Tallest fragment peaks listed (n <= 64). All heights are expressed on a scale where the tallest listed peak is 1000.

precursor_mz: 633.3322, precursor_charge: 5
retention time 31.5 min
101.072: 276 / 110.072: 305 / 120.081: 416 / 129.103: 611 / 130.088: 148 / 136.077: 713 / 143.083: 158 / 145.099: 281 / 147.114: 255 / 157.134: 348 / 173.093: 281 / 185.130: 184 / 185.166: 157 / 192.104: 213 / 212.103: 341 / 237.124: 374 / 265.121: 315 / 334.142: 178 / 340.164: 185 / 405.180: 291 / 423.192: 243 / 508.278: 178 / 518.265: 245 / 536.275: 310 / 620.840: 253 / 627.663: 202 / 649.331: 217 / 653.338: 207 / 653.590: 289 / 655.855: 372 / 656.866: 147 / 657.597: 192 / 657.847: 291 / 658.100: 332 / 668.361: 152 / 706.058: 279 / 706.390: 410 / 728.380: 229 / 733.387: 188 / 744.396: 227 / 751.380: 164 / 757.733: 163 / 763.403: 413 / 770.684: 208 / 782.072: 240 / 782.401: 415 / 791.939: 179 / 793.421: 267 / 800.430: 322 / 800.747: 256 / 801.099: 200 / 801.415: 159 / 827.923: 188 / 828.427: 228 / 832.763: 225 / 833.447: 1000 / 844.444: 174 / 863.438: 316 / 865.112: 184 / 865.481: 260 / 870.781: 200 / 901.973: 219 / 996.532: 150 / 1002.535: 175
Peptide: YTSALPNQGDLSLHPIGTGPFMFKEWKK, very high
Modified residues: none | Elemental formula: C147H220N36O40S | Calculated mass: 3161.6008 Da | Error: +7.5 ppm | Cleavages seen: 14 of 27 | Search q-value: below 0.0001 | Protein's organism: Acididesulfobacillus acetoxydans | Precursor neutral mass: 3161.625 Da
Ions assigned:
833.447  y14++
136.077  immonium Y
129.103  y1-H2O
120.081  immonium F
763.403  y20+++
706.390  y18+++ 13C
237.124  a2
157.134  internal AL-CO
212.103  internal PN
265.121  b2
536.275  b5
110.072  immonium H
405.180  b4-H2O
706.058  y18+++
101.072  immonium Q
865.481  y6
147.114  y1
620.840  y9++
518.265  b5-H2O
423.192  b4
728.380  y12++
744.396  y19+++
901.973  y15++
340.164  internal PNQ
185.130  internal AL
508.278  a5
334.142  b3-H2O
668.361  y17+++
996.532  y7
130.088  y1-NH3

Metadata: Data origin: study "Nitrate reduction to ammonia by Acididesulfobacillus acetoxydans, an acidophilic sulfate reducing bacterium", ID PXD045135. The sample originates from Acididesulfobacillus acetoxydans. Sample details: strain: DSM 29876; material: cells; medium: anoxic basal medium with glycerol and yeast extract; time: mid-exponential phase; treatment: nitrate as electron acceptor (20 mM nitrate). Enzyme: trypsin. Tandem mass spectra were obtained on Orbitrap Exploris 480 by means of HCD fragmentation.